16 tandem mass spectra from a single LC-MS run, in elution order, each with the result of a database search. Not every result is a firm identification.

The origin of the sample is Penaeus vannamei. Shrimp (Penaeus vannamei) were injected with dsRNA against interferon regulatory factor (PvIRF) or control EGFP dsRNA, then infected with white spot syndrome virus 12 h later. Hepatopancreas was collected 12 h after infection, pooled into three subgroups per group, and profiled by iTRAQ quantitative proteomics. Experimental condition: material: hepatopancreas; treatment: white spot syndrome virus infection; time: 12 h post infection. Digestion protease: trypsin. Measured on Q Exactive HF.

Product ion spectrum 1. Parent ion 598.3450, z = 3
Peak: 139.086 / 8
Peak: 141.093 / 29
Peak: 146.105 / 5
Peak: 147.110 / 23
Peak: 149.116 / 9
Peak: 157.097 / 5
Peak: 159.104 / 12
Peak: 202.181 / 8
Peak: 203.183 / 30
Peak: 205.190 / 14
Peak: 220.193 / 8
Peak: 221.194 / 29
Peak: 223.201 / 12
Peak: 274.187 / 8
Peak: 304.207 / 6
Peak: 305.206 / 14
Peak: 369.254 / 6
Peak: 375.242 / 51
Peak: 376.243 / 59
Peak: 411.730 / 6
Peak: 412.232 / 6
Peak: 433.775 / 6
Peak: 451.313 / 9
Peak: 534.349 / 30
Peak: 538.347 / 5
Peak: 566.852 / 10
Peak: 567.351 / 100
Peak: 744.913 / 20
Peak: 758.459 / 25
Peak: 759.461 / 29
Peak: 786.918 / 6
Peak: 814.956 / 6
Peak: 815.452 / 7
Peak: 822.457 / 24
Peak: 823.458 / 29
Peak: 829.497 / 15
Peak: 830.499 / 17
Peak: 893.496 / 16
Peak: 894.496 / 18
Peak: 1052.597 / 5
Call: not identified

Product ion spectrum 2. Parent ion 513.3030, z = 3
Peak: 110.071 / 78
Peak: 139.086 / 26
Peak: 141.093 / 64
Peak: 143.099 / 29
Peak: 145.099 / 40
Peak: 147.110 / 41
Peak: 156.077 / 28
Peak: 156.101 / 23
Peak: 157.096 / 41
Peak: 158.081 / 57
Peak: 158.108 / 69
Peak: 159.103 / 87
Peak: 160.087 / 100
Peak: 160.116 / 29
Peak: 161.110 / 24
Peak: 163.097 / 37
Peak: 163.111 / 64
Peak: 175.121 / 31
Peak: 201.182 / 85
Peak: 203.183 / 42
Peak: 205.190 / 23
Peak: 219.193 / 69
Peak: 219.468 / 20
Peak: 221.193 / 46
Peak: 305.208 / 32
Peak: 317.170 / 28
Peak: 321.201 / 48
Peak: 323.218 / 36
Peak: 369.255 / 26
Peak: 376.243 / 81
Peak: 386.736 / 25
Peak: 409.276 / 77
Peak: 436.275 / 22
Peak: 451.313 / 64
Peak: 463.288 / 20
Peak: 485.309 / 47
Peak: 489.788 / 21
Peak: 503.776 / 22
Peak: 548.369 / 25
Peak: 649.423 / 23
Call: unidentified

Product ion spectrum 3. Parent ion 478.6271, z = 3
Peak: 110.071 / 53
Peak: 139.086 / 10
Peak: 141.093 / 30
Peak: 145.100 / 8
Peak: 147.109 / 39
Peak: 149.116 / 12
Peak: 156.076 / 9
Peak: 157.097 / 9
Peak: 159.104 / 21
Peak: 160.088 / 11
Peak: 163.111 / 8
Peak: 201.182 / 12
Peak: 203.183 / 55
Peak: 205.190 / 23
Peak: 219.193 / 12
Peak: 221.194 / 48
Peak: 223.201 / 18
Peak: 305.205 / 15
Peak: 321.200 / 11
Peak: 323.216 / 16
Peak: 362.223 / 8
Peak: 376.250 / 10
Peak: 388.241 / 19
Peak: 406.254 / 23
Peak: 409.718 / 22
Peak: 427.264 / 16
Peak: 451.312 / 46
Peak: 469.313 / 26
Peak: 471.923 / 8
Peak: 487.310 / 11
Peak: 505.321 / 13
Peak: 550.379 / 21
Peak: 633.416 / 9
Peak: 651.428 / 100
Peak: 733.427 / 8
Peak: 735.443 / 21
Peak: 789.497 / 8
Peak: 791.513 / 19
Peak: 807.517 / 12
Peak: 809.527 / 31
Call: [+304.2054]-ITAGGAAHK[+304.2054]
Assignment confidence: 30%
Runners-up: other, 70%
Peak assignments: y1+ = 451.312, H immonium = 110.071

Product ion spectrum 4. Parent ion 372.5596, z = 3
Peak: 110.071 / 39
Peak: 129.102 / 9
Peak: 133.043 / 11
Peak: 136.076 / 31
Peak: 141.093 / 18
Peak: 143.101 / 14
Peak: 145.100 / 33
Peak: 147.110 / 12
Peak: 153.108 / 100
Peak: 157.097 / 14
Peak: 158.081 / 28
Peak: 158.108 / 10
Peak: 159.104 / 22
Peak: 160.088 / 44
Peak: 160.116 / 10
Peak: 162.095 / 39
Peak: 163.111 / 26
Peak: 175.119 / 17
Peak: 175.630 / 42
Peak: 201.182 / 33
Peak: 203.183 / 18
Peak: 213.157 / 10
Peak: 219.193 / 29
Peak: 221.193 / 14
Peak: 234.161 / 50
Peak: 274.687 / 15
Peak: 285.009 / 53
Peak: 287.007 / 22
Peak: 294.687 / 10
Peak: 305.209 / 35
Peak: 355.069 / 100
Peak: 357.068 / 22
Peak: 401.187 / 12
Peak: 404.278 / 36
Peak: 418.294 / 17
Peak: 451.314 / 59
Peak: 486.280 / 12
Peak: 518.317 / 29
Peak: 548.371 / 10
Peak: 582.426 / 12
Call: unknown

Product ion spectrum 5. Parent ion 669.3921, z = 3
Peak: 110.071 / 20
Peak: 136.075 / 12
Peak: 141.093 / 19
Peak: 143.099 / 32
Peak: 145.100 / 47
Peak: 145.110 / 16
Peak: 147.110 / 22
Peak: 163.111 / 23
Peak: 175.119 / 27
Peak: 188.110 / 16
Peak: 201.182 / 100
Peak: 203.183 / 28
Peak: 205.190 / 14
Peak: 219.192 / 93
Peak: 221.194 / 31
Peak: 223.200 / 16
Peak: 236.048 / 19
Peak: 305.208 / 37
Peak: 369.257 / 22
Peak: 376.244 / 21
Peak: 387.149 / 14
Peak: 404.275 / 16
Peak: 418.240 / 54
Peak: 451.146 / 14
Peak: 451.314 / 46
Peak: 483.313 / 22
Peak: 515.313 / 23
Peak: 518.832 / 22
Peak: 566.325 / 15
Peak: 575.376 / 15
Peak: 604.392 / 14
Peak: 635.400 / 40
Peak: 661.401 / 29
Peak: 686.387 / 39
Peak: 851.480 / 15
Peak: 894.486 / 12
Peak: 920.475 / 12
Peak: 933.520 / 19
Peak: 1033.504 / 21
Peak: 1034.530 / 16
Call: [+304.2054]-K[+304.2054]YEIGGDPSK[+304.2054]
Assignment confidence: 45%
Runners-up: other, 55%
Peak assignments: y1+ = 451.314, y3+ = 635.400, b1++ = 369.257, b3++ = 515.313, b7++ = 686.387, Y immonium = 136.075

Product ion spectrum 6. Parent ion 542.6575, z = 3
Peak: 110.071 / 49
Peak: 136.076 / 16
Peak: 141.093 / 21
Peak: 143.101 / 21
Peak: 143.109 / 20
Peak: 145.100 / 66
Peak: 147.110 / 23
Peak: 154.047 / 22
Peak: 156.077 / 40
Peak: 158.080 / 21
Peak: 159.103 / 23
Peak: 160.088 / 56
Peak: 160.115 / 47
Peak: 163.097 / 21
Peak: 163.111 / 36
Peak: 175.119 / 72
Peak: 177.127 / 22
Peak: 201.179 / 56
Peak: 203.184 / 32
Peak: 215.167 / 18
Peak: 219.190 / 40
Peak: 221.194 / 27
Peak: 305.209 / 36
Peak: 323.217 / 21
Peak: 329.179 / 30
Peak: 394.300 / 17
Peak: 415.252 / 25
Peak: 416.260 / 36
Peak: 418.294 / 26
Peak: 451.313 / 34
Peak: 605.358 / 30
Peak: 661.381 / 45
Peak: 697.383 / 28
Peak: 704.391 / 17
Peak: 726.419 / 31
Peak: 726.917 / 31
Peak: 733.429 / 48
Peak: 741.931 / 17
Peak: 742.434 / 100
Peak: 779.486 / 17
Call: unassigned

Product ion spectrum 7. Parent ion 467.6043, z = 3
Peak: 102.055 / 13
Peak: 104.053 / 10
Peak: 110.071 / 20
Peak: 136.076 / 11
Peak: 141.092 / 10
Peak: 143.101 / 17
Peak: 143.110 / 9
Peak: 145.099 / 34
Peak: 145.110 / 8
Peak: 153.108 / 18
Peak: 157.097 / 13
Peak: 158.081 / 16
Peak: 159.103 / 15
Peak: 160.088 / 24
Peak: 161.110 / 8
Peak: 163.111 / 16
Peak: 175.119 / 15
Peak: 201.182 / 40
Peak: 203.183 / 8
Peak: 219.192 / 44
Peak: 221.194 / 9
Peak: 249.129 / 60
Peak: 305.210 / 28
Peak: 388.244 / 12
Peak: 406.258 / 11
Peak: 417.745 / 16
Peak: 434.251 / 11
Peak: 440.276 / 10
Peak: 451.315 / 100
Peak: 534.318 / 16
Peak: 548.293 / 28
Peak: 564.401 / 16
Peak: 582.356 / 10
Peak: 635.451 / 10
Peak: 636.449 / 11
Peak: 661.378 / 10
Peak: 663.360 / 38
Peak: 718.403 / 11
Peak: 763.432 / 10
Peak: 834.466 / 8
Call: [+304.2054]-EGGLGTMK[+304.2054]
Assignment confidence: 90%
Theoretical neutral mass: 1399.7955 Da; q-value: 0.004; Species: Penaeus vannamei
Peak assignments: y1+ = 451.315, y2+ = 582.356, b1+ = 434.251, b3+ = 548.293, b4+ = 661.378, b5+ = 718.403, a1+ = 406.258, E immonium = 102.055, M immonium = 104.053, tag ion = 305.210

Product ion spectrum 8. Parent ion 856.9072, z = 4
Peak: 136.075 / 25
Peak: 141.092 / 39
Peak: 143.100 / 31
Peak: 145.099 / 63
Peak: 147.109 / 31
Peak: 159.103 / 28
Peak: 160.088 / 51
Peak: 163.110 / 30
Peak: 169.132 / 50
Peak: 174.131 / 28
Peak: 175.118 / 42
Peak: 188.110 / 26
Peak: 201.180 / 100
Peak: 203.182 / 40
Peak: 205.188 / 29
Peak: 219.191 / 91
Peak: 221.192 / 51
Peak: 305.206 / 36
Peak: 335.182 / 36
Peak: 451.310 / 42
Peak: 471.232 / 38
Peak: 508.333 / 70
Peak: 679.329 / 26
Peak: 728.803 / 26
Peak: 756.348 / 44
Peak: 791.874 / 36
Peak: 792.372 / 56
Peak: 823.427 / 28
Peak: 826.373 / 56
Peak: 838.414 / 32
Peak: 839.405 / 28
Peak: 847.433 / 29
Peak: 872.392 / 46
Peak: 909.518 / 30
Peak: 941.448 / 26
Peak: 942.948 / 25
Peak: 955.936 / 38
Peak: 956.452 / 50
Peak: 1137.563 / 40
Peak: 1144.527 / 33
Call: [+304.2054]-GHC[+57.0215]RPTPSC[+57.0215]PGAC[+57.0215]PAVYDPVC[+57.0215]GTDGK[+304.2054]
Assignment confidence: 90%
Theoretical neutral mass: 3423.6042 Da; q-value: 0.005; Species: Penaeus vannamei
Peak assignments: y1+ = 451.310, y2+ = 508.333, y6+ = 941.448, y6++ = 471.232, y8+ = 1137.563, b9++ = 679.329, b11++ = 756.348, b12++ = 791.874, b15++ = 955.936, b18++ = 1144.527, Y immonium = 136.075, b12++ M+1 = 792.372

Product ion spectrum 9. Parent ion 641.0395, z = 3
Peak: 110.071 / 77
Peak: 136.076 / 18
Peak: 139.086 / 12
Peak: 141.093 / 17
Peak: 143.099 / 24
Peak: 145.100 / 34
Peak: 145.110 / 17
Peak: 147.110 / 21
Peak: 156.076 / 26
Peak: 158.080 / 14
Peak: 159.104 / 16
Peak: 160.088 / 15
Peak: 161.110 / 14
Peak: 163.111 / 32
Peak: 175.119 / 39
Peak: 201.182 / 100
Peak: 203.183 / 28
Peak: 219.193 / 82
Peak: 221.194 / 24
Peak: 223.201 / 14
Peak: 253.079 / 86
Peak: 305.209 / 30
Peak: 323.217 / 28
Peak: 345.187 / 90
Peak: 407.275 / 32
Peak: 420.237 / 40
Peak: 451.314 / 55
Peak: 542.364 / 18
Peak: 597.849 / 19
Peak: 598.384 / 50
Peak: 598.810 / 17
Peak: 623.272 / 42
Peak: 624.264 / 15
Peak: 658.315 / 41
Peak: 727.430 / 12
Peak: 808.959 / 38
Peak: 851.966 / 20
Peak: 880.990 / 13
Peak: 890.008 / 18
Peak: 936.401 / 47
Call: [+304.2054]-DLNK[+304.2054]DFEK[+304.2054]
Assignment confidence: 40%
Runners-up: other, 60%
Peak assignments: y1+ = 451.314, y3+ = 727.430, b1+ = 420.237, b5++ = 597.849

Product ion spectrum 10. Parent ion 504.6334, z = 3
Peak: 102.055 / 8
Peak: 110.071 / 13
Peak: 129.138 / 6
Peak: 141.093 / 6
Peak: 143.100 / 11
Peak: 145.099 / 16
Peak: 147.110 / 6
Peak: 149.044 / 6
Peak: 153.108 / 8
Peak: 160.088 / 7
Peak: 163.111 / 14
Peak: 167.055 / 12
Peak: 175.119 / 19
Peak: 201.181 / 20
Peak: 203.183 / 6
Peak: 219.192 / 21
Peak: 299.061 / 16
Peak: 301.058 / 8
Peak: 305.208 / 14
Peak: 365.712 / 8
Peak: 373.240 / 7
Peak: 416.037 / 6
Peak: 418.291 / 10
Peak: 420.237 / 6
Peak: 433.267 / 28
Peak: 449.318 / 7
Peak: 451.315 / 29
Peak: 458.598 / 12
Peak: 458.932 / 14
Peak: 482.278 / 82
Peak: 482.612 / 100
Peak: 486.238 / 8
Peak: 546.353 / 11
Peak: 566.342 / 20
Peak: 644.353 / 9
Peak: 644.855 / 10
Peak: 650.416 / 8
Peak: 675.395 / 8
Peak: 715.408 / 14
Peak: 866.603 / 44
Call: [+304.2054]-QLEGTLDK[+304.2054]
Assignment confidence: 70%
Runners-up: other, 30%
Peak assignments: y1+ = 451.315, y2+ = 566.342, b1+ = 433.267, b2+ = 546.353, b3+ = 675.395, E immonium = 102.055

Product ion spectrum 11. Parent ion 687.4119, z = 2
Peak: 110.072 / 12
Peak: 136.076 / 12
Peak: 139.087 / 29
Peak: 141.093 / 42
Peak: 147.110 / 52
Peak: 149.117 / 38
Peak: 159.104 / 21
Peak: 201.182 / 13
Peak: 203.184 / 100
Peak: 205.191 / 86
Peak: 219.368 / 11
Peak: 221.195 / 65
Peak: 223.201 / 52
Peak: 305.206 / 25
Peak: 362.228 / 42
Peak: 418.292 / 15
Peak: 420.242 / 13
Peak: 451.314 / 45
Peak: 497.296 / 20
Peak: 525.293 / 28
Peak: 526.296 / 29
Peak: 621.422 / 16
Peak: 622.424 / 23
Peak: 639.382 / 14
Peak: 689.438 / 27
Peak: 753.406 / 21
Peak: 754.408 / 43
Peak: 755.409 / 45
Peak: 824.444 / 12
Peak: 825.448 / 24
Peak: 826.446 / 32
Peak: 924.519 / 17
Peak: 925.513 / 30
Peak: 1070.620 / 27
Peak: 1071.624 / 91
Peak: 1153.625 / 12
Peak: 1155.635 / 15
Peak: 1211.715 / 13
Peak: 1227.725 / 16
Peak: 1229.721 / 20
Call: [+304.2054]-GYLDAVK[+304.2054]
Assignment confidence: 80%
Runners-up: other, 20%
Peak assignments: y1+ = 451.314, y3+ = 621.422, b1+ = 362.228, b2+ = 525.293, b4+ = 753.406, b5+ = 824.444, a2+ = 497.296, Y immonium = 136.076

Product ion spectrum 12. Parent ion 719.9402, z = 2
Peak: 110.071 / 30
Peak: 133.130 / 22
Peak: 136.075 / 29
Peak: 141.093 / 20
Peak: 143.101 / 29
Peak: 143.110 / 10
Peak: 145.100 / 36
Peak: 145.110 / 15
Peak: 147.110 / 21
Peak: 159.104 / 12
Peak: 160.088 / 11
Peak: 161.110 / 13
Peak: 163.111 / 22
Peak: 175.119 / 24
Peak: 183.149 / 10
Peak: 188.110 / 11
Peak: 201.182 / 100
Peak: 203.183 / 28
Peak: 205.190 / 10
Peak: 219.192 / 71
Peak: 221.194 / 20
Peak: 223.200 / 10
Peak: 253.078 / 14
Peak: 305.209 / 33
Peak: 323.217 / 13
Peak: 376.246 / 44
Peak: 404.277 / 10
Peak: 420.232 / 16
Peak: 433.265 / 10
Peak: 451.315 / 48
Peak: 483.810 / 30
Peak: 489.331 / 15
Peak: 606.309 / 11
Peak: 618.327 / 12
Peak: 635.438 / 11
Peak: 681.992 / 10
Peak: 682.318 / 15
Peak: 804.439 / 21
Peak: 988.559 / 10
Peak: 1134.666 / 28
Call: [+304.2054]-AIEADLAK[+304.2054]
Assignment confidence: 40%
Runners-up: other, 60%
Peak assignments: y1+ = 451.315, y3+ = 635.438, b1+ = 376.246, b2+ = 489.331, b5+ = 804.439, b7+ = 988.559, tag ion = 305.209

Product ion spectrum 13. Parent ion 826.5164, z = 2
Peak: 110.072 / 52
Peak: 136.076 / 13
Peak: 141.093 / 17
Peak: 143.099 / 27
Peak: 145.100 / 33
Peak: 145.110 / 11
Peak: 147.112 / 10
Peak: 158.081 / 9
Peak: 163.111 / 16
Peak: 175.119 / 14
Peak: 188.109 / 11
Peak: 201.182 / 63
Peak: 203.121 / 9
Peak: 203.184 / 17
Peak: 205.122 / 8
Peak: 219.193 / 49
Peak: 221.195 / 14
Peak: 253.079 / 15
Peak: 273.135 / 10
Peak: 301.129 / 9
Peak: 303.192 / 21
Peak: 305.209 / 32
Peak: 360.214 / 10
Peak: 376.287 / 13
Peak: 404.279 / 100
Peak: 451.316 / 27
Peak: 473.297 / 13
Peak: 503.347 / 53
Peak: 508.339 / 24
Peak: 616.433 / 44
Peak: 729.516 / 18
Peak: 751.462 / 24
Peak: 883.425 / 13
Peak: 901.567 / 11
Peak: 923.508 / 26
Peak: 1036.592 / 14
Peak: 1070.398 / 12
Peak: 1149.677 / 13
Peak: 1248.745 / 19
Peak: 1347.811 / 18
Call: [+304.2054]-ILVVGDSGVGK[+304.2054]
Assignment confidence: 70%
Runners-up: other, 30%
Peak assignments: y1+ = 451.316, y2+ = 508.339, y5+ = 751.462, y7+ = 923.508, b4+ = 729.516, b6+ = 901.567, tag ion = 305.209

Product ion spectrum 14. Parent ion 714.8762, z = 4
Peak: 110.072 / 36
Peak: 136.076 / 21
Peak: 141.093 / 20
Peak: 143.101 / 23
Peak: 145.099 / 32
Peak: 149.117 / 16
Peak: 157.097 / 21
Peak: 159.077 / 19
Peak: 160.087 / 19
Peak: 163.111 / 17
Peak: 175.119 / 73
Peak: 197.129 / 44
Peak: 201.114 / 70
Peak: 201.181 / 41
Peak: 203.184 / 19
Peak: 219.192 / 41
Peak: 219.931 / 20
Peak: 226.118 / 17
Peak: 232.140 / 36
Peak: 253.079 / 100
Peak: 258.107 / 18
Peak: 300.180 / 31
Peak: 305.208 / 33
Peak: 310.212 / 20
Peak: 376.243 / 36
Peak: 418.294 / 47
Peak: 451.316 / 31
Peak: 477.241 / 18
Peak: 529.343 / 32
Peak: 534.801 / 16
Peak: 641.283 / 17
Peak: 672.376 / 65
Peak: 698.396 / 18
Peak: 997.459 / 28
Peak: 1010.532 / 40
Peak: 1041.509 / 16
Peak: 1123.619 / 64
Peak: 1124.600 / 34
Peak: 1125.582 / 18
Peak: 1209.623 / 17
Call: unassigned

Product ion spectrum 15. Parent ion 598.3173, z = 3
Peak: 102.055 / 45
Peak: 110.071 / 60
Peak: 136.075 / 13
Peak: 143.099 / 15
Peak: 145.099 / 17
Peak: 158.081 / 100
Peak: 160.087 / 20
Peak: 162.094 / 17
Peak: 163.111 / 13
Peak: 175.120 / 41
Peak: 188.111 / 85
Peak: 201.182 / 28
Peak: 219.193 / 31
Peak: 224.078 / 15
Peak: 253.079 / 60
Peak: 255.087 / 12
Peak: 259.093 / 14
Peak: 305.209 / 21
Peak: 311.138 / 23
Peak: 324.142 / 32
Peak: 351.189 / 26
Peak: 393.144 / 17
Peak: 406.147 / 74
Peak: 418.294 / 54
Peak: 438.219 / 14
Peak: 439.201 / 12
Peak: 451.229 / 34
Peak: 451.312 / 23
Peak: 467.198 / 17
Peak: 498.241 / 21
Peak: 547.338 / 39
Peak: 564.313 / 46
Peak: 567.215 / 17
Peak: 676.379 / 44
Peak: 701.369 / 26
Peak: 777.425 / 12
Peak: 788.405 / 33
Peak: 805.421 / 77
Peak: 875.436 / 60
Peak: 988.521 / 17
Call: [+304.2054]-ELEEPVQQDVFR
Assignment confidence: 45%
Runners-up: other, 55%
Peak assignments: y1+ = 175.120, y8+ = 988.521, b2+ = 547.338, b3+ = 676.379, b4+ = 805.421, a4+ = 777.425, E immonium = 102.055

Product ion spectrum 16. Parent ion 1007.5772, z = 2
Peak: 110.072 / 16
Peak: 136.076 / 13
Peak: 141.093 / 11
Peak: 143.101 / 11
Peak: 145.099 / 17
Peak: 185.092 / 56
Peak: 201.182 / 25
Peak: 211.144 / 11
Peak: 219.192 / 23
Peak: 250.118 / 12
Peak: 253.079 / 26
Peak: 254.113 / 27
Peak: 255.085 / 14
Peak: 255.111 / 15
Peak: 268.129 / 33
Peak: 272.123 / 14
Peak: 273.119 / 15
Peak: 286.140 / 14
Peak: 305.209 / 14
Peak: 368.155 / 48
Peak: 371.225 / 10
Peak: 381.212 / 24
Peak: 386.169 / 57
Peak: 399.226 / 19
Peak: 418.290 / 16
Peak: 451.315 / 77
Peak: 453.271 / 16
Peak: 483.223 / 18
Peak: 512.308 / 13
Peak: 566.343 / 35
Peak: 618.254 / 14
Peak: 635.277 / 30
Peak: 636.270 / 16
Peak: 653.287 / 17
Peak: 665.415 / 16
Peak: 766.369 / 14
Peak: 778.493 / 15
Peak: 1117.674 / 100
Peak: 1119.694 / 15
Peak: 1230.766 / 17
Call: [+42.0106]-AASNPSTLLPLELVDK[+304.2054]
Assignment confidence: 98%
Theoretical neutral mass: 2013.1301 Da; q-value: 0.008; Species: Penaeus vannamei
Peak assignments: y1+ = 451.315, y2+ = 566.343, y3+ = 665.415, y4+ = 778.493, y7+ = 1117.674, y8+ = 1230.766, b2+ = 185.092, b3+ = 272.123, b4+ = 386.169, b5+ = 483.223, b3-H2O+ = 254.113, b4-H2O+ = 368.155, b7-H2O+ = 653.287, b8-H2O+ = 766.369, internal LP = 211.144, internal PST-H2O = 268.129, internal ASN = 273.119, internal PST = 286.140, internal PSTL = 399.226, internal LPLE = 453.271, internal PSTLL = 512.308